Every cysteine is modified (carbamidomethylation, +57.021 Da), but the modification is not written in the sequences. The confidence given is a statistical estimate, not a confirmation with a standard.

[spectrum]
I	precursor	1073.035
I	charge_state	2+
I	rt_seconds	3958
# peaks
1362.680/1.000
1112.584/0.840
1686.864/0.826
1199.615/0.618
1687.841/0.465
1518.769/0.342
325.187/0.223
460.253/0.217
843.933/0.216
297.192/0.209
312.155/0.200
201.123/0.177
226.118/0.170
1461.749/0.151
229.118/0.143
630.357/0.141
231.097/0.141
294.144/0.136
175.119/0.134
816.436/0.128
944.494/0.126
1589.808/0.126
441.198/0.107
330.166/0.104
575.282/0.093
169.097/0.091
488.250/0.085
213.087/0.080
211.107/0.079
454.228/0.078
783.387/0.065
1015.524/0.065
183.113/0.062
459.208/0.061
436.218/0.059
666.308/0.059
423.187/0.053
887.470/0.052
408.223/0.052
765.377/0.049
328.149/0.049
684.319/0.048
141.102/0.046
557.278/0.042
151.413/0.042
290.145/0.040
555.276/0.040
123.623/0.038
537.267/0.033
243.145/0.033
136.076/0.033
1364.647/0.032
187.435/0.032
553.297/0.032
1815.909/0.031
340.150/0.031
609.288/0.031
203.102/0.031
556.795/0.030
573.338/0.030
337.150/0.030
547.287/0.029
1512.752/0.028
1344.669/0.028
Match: no reliable match
Measured neutral mass: 2144.055 Da

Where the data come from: Conditions of this sample: organism: Metallosphaera javensis and Candidatus Micrarchaeota ARM-1; material: whole cells; treatment: co-culture with symbiont ARM-1. The protein sample was treated with trypsin for digestion. Fragmentation was carried out by HCD, with Orbitrap Exploris 480 as the instrument.